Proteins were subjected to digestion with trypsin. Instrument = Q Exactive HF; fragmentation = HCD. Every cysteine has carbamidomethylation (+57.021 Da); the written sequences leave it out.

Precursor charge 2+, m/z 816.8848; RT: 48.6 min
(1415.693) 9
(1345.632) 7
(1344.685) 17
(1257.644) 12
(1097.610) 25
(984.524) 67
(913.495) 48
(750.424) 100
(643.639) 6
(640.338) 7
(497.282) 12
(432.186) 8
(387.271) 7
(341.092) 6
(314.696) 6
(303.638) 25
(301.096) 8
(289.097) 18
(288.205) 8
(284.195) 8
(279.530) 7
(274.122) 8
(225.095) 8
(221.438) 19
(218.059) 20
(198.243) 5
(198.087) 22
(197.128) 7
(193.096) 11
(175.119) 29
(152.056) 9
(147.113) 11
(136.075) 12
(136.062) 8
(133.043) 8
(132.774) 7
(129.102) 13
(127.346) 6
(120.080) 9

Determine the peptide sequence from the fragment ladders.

At charge 2+, a precursor m/z of 816.8848 gives a neutral mass of 1631.755 Da.

Here is the y series, read from the C-terminus and starting from water plus a proton (19.018):
y1 175.119: +156.101 = R
y2 288.205: +113.086 = L/I
y3 387.271: +99.066 = V
y ion 750.424: +363.153 = a stretch that the mass alone does not identify
y ion 913.495: +163.071 = Y
y ion 984.524: +71.029 = A
y ion 1097.610: +113.086 = L/I
y ion 1257.644: +160.034 = C(+57.02)
y ion 1344.685: +87.041 = S
Final y -> MH+: 288.08 = possibly C(+57.02) + Q

b series, read from the N-terminus, beginning at a proton (1.007):
b2 218.059: +217.052 = possibly C(+57.02) + G
b3 289.097: +71.038 = A

Reading, N- to C-terminus: [217.052]ASCLAY[363.153]VLR (unresolved stretches are given as masses). Read L as L or I.

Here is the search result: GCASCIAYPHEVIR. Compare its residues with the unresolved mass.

The gap of 217.052 is GC[Carbamidomethyl], calculated 217.052.
The gap of 363.153 is PHE, calculated 363.154.
Its calculated mass is 1631.755 Da, and the precursor gives 1631.755.

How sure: confident
Peak identities: 133.043 (immonium C(cam)) | 136.075 (immonium Y) | 175.119 (y1+) | 218.059 (b2+) | 274.122 (internal CI) | 288.205 (y2+) | 289.097 (b3+) | 387.271 (y3+) | 750.424 (y6+) | 913.495 (y7+) | 984.524 (y8+) | 1097.610 (y9+) | 1257.644 (y10+) | 1344.685 (y11+) | 1415.693 (y12+)